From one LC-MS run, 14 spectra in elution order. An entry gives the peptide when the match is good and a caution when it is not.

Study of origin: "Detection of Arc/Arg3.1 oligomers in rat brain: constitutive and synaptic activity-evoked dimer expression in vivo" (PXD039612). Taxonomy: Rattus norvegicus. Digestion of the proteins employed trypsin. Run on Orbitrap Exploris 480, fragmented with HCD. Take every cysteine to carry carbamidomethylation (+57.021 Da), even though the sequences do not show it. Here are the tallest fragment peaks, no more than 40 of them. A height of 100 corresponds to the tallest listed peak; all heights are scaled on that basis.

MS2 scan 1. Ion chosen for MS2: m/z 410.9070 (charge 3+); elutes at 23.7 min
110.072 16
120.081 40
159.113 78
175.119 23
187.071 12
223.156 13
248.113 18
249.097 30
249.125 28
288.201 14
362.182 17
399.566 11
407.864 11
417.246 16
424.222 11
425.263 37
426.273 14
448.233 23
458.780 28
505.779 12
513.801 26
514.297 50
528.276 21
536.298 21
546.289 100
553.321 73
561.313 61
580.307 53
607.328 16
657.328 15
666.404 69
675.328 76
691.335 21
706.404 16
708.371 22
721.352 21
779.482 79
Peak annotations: y6 = 779.482 | a2 = 159.113 | y4 = 553.321 | y5 = 666.404 | y8-NH3²⁺ = 514.297 | y3 = 425.263 | y7²⁺ = 458.780 | y1 = 175.119 | y4-NH3 = 536.298 | immonium H = 110.072 | y2 = 288.201
Sequence: SVQHLIQHLR [almost certain]
Chemical formula: C54H91N19O14 | Calculated monoisotopic mass: 1229.6993 Da | Precursor mass error: -0.1 ppm | Stretches of unproven order: S1-Q3

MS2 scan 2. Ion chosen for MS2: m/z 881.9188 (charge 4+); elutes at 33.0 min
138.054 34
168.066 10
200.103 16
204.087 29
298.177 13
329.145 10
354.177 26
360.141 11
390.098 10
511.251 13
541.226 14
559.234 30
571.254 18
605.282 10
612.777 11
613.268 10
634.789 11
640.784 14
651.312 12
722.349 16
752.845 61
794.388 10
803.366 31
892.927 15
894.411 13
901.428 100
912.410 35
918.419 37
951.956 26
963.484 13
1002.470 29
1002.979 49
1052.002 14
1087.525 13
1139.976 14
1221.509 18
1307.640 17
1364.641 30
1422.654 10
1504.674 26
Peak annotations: y17²⁺ = 901.428 | y14²⁺ = 752.845 | y19²⁺ M+1 = 1002.979 | y8 = 918.419 | b8 = 912.410 | y15²⁺ = 803.366 | b5 = 559.234 | y19²⁺ = 1002.470 | internal PQQ = 354.177 | y14 = 1504.674 | y18²⁺ = 951.956 | b2 = 200.103 | y17-NH3²⁺ = 892.927 | y20²⁺ = 1052.002 | b5-H2O = 541.226 | internal PEAAAA = 511.251 | internal TPV = 298.177 | y21²⁺ = 1087.525 | b8-H2O = 894.411 | internal PQQPEA = 651.312 | internal EET = 360.141 | b3 = 329.145 | b14 = 1422.654
Sequence: AQEETPQQPEAAAAVTTPVTPAGHSHPETNSNEK [highly likely]
Chemical formula: C147H230N44O57 | Calculated monoisotopic mass: 3523.6451 Da | Precursor mass error: +0.3 ppm | Stretches of unproven order: A1-Q2, E4-T5, P6-Q8, P9-A13, P18-V19, P21-H26, P27-K34

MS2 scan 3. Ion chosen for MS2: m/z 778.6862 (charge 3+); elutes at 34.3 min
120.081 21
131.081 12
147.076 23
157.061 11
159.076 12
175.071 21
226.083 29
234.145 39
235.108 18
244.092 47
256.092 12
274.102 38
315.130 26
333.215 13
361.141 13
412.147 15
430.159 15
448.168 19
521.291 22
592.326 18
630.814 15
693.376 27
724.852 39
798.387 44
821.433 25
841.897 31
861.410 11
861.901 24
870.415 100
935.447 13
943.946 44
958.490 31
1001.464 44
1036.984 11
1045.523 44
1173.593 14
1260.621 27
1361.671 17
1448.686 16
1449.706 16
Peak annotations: y17²⁺ = 870.415 | b3-H2O = 244.092 | y10 = 1045.523 | y18²⁺ = 943.946 | y15²⁺ = 798.387 | y19²⁺ = 1001.464 | y2 = 234.145 | y14²⁺ = 724.852 | internal SAD = 274.102 | y16²⁺ = 841.897 | y9 = 958.490 | y7 = 693.376 | y12 = 1260.621 | b4-H2O = 315.130 | y8 = 821.433 | y17-NH3²⁺ = 861.901 | a2 = 147.076 | y5 = 521.291 | immonium F = 120.081 | b2 = 175.071 | b5 = 448.168 | y6 = 592.326 | internal SF = 235.108 | y13 = 1361.671 | y14 = 1448.686 | b5-H2O = 430.159 | y12²⁺ = 630.814 | y11 = 1173.593 | y3 = 333.215 | y18-NH3²⁺ = 935.447 | internal SA = 159.076 | internal SAD-H2O = 256.092 | internal SA-CO = 131.081 | b2-H2O = 157.061 | y20²⁺ = 1036.984 | y17-H2O²⁺ = 861.410
Sequence: SSSADFGSFSTSQSHQTASTVSK [almost certain]
Chemical formula: C96H148N28O40 | Calculated monoisotopic mass: 2333.0408 Da | Precursor mass error: -1.7 ppm | Stretches of unproven order: S19-T20, S22-K23

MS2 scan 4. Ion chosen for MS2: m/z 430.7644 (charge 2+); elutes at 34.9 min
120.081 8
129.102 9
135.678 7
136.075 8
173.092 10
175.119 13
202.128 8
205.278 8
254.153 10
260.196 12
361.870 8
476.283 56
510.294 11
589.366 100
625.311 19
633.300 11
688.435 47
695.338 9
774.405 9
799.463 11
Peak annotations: y5 = 589.366 | y4 = 476.283 | y6 = 688.435 | y1 = 175.119 | b3-H2O = 254.153 | b2 = 173.092
Sequence: ATVLSTLR [almost certain]
Chemical formula: C37H69N11O12 | Calculated monoisotopic mass: 859.5127 Da | Precursor mass error: +1.8 ppm | Stretches of unproven order: A1-T2, S5-L7

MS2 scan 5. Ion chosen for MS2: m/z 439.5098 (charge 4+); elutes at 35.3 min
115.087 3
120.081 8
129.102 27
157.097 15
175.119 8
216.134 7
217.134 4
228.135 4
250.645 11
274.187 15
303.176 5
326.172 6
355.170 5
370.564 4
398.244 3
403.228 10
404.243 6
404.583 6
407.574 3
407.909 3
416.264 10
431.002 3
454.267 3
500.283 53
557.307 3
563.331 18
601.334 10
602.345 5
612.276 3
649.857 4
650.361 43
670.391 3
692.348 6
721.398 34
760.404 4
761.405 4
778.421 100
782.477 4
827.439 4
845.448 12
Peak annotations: y4 = 500.283 | y2 = 274.187 | y7 = 845.448 | y4²⁺ = 250.645 | y3 = 403.228 | y5 = 601.334 | y1 = 175.119 | immonium F = 120.081 | internal PDL = 326.172 | b7 = 782.477 | y11²⁺ = 649.857 | y7-H2O = 827.439 | internal KPDL = 454.267
Sequence: KLSKPDLKPFTPEVR [almost certain]
Chemical formula: C81H135N21O22 | Calculated monoisotopic mass: 1754.0091 Da | Precursor mass error: +0.6 ppm | Stretches of unproven order: K1-K4, P5-L7, P9-F10
Likely interfering peptide: VGASFLQR, charge 2, m/z 439.25; its peaks: b2 = 157.097 | b3 = 228.135 | y2 = 303.176 | y3 = 416.264 | y4 = 563.331 | y5 = 650.361 | y6 = 721.398 | y7 = 778.421

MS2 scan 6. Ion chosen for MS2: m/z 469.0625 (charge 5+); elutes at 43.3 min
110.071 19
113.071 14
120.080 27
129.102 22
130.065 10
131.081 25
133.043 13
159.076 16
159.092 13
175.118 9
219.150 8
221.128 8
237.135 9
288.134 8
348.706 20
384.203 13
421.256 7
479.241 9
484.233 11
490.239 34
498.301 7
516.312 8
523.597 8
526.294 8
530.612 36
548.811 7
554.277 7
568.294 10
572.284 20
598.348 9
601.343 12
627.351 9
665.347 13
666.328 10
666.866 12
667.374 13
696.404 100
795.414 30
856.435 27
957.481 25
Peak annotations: y13³⁺ = 530.612 | y13²⁺ = 795.414 | a2 = 129.102 | immonium H = 110.071 | immonium C(cam) = 133.043 | y11²⁺ = 666.866 | y10²⁺ = 598.348 | y1 = 175.118 | y9²⁺ = 548.811
Sequence: GVLGGALAIPCHVHHLRPPPSR [about even]

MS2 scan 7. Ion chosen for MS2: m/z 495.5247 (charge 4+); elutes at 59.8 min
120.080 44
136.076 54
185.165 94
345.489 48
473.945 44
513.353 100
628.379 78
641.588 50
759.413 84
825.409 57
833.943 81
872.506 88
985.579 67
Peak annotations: y4 = 513.353 | a2 = 185.165 | y7 = 872.506 | y6 = 759.413 | y5 = 628.379 | y8 = 985.579
Sequence: IVTGGSDNHLILMDLRPK [highly likely]
Chemical formula: C86H147N25O26S | Calculated monoisotopic mass: 1978.0670 Da | Precursor mass error: +1.4 ppm | Stretches of unproven order: I1-L10, L15-K18

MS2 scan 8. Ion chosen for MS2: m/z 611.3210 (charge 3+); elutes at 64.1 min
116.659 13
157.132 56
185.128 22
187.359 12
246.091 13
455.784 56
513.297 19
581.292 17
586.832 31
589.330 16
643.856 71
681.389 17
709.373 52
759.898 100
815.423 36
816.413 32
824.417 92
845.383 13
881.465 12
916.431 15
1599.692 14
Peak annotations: y13²⁺ = 759.898 | y14²⁺ = 824.417 | y11²⁺ = 643.856 | y8²⁺ = 455.784 | a2 = 157.132 | y12²⁺ = 709.373 | y10²⁺ = 586.832 | b2 = 185.128 | y9²⁺ = 513.297 | internal MN = 246.091
Sequence: ALETMNFDVINGRPVR [highly likely]
Chemical formula: C79H130N24O24S | Calculated monoisotopic mass: 1830.9411 Da | Precursor mass error: +0.1 ppm | Stretches of unproven order: A1-L2, V9-R16

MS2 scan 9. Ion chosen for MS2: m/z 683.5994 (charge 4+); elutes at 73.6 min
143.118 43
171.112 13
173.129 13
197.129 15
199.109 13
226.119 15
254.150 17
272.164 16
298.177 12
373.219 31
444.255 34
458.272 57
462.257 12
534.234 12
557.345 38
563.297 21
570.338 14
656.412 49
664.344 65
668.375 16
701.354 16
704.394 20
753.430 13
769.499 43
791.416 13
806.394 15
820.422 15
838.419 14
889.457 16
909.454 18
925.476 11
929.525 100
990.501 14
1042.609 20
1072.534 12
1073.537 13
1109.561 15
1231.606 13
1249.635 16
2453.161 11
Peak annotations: y4 = 458.272 | y9 = 909.454 | y7 = 701.354 | y13²⁺ = 668.375 | y8 = 838.419 | y15²⁺ = 753.430
Sequence: TALMHACAGGGGAAVASLLLAHGADPSVR [about even]

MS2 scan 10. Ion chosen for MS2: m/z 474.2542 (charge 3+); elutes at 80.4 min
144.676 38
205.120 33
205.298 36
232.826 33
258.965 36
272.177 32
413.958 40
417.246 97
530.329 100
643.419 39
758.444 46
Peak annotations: y5 = 530.329 | y4 = 417.246 | y7 = 758.444 | y6 = 643.419
Sequence: GSYNLQDLLAQAK [highly likely]
Chemical formula: C62H101N17O21 | Calculated monoisotopic mass: 1419.7358 Da | Precursor mass error: +3.5 ppm | Stretches of unproven order: G1-Q6, A10-K13

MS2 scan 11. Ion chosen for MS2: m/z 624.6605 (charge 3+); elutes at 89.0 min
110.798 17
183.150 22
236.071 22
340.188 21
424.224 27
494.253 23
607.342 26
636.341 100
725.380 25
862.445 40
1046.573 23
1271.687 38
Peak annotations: y11²⁺ = 636.341 | y7 = 862.445 | y11 = 1271.687 | y6 = 725.380 | y9 = 1046.573
Sequence: GGLEMLPQALHNYLTSK [highly likely]
Chemical formula: C83H134N22O25S | Calculated monoisotopic mass: 1870.9611 Da | Precursor mass error: -0.8 ppm | Stretches of unproven order: G1-L6, P7-Q8, A9-L10, N12-K17

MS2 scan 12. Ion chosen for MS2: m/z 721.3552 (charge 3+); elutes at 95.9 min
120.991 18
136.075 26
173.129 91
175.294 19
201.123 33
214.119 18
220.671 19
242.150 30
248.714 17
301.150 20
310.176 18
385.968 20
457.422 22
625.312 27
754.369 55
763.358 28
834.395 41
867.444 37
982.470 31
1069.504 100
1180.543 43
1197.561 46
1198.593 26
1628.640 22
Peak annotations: y9 = 1069.504 | a2 = 173.129 | y10 = 1197.561 | y10-NH3 = 1180.543 | b9-H2O = 834.395 | y7 = 867.444 | b2 = 201.123 | y8 = 982.470 | internal LQ = 242.150 | b8-H2O = 763.358 | y5 = 625.312 | immonium Y = 136.075 | internal SAAA = 301.150 | y2 = 310.176 | internal AAA = 214.119
Sequence: SLSTYSAAALQSDLEDSLYK [highly likely]
Chemical formula: C94H148N22O36 | Calculated monoisotopic mass: 2161.0427 Da | Precursor mass error: +0.5 ppm | Stretches of unproven order: S1-L2, S3-L10, L14-E15, D16-L18, Y19-K20

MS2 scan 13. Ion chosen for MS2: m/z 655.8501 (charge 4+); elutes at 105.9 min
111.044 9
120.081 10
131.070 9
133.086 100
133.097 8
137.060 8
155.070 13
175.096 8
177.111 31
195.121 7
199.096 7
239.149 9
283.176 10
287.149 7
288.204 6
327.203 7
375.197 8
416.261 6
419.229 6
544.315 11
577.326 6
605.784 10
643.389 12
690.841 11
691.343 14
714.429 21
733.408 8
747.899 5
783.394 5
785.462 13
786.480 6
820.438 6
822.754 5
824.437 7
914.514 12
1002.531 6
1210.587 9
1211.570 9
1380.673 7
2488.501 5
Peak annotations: y6 = 714.429 | b14²⁺ M+1 = 691.343 | y7 = 785.462 | y5 = 643.389 | y8 = 914.514 | b14²⁺ = 690.841 | y4 = 544.315 | b12²⁺ = 605.784 | internal AIAA = 327.203 | b14 = 1380.673 | y3 = 416.261 | b8-H2O = 820.438 | y2 = 288.204
Sequence: TSVAQTHLEDAGVAIAAAEAAVQQLR [highly likely]
Chemical formula: C111H186N34O39 | Calculated monoisotopic mass: 2619.3616 Da | Precursor mass error: +3.7 ppm | Stretches of unproven order: T1-G12, V13-A14, I15-A18, L25-R26

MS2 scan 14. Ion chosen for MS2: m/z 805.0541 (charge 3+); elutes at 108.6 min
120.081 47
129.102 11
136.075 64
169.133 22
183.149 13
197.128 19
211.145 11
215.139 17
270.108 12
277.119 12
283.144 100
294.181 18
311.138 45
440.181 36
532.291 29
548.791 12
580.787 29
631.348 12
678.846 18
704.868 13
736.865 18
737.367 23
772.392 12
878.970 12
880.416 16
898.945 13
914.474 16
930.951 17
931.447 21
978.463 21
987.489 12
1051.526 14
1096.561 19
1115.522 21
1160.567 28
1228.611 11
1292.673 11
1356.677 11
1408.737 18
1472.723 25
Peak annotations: a2 = 283.144 | immonium Y = 136.075 | immonium F = 120.081 | b2 = 311.138 | b3 = 440.181 | y12 = 1472.723 | y12²⁺ M+1 = 737.367 | y16²⁺ M+1 = 931.447 | y8 = 978.463 | y9 = 1115.522 | internal IT-H2O = 197.128 | y12²⁺ = 736.865 | y12-CH4SO = 1408.737 | internal IT = 215.139 | y16²⁺ = 930.951 | y15²⁺ = 880.416 | y9-CH4SO = 1051.526 | y16-CH4SO²⁺ = 898.945 | y12-CH4SO²⁺ = 704.868 | y13²⁺ = 772.392 | y17²⁺ = 987.489 | internal FE = 277.119 | y1-H2O = 129.102 | y10 = 1228.611
Sequence: YFEITSEAPFLHYLSM[Oxidation]FSSK [highly likely]
Chemical formula: C114H161N23O33S | Calculated monoisotopic mass: 2412.1348 Da | Precursor mass error: +2.4 ppm | Stretches of unproven order: Y1-F2, S6-E7, P9-F10, Y13-K20